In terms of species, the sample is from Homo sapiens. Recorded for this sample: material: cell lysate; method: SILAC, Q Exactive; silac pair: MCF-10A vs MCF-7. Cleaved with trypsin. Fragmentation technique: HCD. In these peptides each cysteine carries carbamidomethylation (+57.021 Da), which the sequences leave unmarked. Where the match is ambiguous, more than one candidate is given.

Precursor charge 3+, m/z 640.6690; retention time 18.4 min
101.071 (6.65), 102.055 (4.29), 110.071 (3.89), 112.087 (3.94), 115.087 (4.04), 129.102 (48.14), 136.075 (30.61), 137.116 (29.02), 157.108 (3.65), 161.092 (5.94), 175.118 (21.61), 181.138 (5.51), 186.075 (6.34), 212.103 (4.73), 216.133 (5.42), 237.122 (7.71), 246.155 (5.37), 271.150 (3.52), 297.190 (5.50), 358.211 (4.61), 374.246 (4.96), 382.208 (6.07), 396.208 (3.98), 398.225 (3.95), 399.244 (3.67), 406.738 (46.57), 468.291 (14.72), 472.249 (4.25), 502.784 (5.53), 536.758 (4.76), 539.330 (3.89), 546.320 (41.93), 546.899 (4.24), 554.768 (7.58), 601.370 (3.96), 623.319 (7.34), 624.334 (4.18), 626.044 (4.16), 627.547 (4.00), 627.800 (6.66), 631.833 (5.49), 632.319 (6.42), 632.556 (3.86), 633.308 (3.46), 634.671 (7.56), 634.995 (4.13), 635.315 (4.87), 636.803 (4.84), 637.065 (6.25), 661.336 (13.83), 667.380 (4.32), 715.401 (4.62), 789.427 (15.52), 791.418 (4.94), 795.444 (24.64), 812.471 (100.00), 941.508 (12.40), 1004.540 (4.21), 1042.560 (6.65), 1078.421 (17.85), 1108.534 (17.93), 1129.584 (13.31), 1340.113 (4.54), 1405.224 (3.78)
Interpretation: RNKQTYSTEPNNLKAR
Probability: 0.99
PTMs: none
Chemical formula: C80H134N28O27
Theoretical neutral mass: 1918.9973 Da
Error: -6.3 ppm
Intensity explained: 52%
Backbone bonds with an ion: 11 of 15
Source protein: Large ribosomal subunit protein eL28 (RPL28, P46779)
Protein positions: 20-35
Organism: Homo sapiens
Observed mass: 1918.985 Da
Ions assigned: 101.07 is Imm-Q, 102.06 is Imm-E, 112.09 is Imm-R-NH3, 136.08 is Imm-Y, 157.11 is y1-H2O, 175.12 is y1, 212.10 is int. PN, 246.16 is y2, 271.15 is b2, 358.21 is y6++, 374.25 is y3, 396.21 is b6++, 398.23 is y7-NH3++, 399.24 is b3, 406.74 is y7++, 472.25 is int. NKQT, 554.77 is b9++, 601.37 is y5, 634.67 is parent-H2O+++, 635.00 is parent-NH3+++, 791.42 is b6, 795.44 is y7-NH3, 812.47 is y7, 941.51 is y8, 1042.56 is y9, 1108.53 is b9, 1129.58 is y10